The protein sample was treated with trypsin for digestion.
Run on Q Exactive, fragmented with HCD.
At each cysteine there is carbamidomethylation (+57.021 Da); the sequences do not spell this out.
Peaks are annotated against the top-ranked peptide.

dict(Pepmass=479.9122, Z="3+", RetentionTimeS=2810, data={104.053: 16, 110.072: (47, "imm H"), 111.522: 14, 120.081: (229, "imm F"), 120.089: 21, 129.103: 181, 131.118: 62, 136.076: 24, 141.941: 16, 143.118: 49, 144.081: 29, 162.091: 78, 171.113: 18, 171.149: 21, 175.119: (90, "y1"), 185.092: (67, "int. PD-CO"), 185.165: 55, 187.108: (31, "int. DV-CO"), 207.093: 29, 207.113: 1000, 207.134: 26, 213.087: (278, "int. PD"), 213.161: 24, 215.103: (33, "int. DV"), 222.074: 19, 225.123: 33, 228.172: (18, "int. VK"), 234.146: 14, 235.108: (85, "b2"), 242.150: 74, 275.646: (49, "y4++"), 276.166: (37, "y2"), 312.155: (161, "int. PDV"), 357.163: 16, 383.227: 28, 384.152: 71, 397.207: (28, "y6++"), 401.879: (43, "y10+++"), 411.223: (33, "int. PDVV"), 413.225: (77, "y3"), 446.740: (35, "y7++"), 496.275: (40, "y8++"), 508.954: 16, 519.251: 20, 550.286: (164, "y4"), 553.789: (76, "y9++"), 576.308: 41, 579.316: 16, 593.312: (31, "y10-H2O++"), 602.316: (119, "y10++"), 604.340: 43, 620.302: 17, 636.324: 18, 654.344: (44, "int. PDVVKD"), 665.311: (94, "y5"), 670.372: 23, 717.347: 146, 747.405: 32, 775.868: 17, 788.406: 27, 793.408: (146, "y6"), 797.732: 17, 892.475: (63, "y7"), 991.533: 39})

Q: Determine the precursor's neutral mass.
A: From (m/z − 1.00728) × 3 we get 1436.715 Da.

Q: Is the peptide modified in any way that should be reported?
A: No.

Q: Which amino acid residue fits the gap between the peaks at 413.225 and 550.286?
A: Here the gap is 137.061, a match for histidine (H) with its residue mass of 137.059.

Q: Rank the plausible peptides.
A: SFPDVVKDHHTR
Reliability: 99%